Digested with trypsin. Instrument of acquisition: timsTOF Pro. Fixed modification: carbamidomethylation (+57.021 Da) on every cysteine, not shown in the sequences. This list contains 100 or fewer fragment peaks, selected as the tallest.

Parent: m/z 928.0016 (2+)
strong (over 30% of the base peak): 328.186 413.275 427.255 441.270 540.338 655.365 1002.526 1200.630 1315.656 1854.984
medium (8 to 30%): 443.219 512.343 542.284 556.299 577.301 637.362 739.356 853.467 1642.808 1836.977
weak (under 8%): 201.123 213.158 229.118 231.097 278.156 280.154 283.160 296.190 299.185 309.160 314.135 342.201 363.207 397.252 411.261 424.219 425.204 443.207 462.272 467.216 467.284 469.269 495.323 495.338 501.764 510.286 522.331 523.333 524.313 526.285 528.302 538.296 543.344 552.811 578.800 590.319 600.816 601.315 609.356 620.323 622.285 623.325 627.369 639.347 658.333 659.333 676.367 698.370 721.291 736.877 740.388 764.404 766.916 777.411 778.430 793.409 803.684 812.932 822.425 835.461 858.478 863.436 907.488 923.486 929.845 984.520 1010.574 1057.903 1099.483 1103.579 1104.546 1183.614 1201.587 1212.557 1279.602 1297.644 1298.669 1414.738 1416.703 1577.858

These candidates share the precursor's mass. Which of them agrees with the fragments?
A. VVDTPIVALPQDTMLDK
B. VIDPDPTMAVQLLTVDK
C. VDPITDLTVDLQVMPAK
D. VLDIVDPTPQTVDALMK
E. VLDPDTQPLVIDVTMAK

Answer: D

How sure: 99%
Matched peaks: 328.186 is b3, 1200.630 is y11, 441.270 is b4, 655.365 is b6, 540.338 is b5, 1854.984 is parent, 1315.656 is y12, 413.275 is a4, 1002.526 is y9, 512.343 is a5, 853.467 is b8, 577.301 is y5, 637.362 is b6-H2O, 1642.808 is y15, 229.118 is int(LD), 342.201 is int(LDI), 676.367 is y6, 462.272 is y4, 1414.738 is y13, 1103.579 is y10, 501.764 is y9(2+), 601.315 is y11(2+)+i, 659.333 is y6-NH3, 213.158 is b2, 658.333 is y12(2+), 314.135 is int(DPT), 627.369 is a6, 600.816 is y11(2+), 278.156 is y2, 835.461 is b8-H2O, 1183.614 is y11-NH3, 984.520 is y9-H2O, 764.404 is y14(2+), 777.411 is y7, 522.331 is b5-H2O, 1577.858 is b15, 201.123 is int(TV), 1297.644 is y12-H2O, 424.219 is int(PTPQ)